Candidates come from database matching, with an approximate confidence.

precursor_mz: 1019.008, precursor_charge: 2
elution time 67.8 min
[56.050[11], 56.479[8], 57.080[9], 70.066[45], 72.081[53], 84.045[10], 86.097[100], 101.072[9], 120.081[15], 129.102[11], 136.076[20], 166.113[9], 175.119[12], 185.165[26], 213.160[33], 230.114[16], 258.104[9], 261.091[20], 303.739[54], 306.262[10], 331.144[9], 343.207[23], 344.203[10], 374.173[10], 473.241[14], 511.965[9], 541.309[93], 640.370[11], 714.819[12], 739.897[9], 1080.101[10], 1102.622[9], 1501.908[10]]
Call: VIMELM(+15.99)DAVDSYIPTPAR [high]
Theoretical neutral mass: 2035.9959 Da
Matched intensity: 66%
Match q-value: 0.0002
From protein: Elongation factor Tu (tuf, A0A3F3H228)
Observed mass: 2036.001 Da
Stretches of unproven order: V1-I2, L5-I13, P14-T15, P16-A17
Matched peaks: 70.07 (P immonium), 72.08 (V immonium), 84.05 (E-H2O immonium), 86.10 (L/I immonium), 136.08 (Y immonium), 175.12 (y1), 185.17 (a2), 213.16 (b2), 261.09 (int(ME)), 343.21 (y3), 344.20 (b3), 374.17 (int(IME)), 473.24 (b4), 541.31 (y5)

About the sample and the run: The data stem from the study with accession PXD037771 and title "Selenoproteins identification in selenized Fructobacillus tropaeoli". Organism of origin: Fructobacillus tropaeoli. Experimental condition: strain: CRL 2034; material: cell-free extract; medium: MRSf; time: 24 h growth; extract: size-exclusion chromatography selenium peak fraction, trypsin digest. Enzyme: trypsin. Fragment spectra were generated by HCD and measured on Q Exactive HF.